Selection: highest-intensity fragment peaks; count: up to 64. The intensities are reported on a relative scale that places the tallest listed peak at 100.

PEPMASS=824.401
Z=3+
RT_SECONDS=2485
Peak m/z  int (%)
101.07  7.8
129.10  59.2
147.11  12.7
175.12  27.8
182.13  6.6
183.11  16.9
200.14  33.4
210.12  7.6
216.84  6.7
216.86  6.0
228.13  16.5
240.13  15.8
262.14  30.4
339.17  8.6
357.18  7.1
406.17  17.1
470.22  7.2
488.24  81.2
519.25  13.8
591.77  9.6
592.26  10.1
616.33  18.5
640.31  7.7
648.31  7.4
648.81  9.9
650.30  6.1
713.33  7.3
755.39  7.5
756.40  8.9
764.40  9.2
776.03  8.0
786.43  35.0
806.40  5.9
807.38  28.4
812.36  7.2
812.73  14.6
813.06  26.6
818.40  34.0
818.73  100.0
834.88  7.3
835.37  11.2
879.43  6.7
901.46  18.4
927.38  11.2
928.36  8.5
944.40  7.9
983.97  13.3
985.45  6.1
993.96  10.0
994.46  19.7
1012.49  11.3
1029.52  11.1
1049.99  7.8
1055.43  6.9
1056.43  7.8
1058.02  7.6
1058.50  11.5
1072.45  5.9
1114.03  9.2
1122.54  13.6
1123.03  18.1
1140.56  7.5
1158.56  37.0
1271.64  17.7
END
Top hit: QVEKNDDDQKIEQDGIKPEDK [very high, 99%]
Modifications: none
Formula: C102H167N29O42
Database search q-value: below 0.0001
Protein match: Neuromodulin (GAP43, P17677)
Residues: 10-30
Measured neutral mass: 2470.181 Da
Residues the ladder does not order: Q1-V2, N5-D6, G15-I16, P18-E19
Assignments: 818.73 (precursor-NH3+++), 488.24 (y4), 129.10 (y1-H2O), 1158.56 (y10), 786.43 (y7), 818.40 (precursor-H2O+++), 200.14 (a2), 262.14 (y2), 994.46 (y17++ 13C), 616.33 (y5), 901.46 (y8), 1271.64 (y11), 228.13 (b2), 1122.54 (y19++), 983.97 (b17-NH3++), 147.11 (y1), 1012.49 (y9-NH3), 927.38 (b8-NH3), 835.37 (b14-NH3++ 13C), 1029.52 (y9), 592.26 (b10-NH3++), 993.96 (y17++), 648.81 (b11-NH3++), 591.77 (b10-H2O++), 1114.03 (y19-NH3++), 764.40 (y13++), 339.17 (b3-H2O), 944.40 (b8), 101.07 (a1), 1056.43 (b9-NH3 13C), 210.12 (b2-H2O), 1058.02 (y18++), 1140.56 (y10-H2O), 648.31 (b11-H2O++), 713.33 (b12-NH3++), 834.88 (b14-NH3++), 470.22 (y4-H2O), 357.18 (b3), 1055.43 (b9-NH3), 879.43 (y15++), 985.45 (y17-NH3++), 1072.45 (b9)

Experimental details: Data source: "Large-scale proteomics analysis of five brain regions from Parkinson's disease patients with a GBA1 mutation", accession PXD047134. This sample is of Homo sapiens origin. Digestion of the proteins employed trypsin. Spectra from Q Exactive HF, fragmentation method HCD.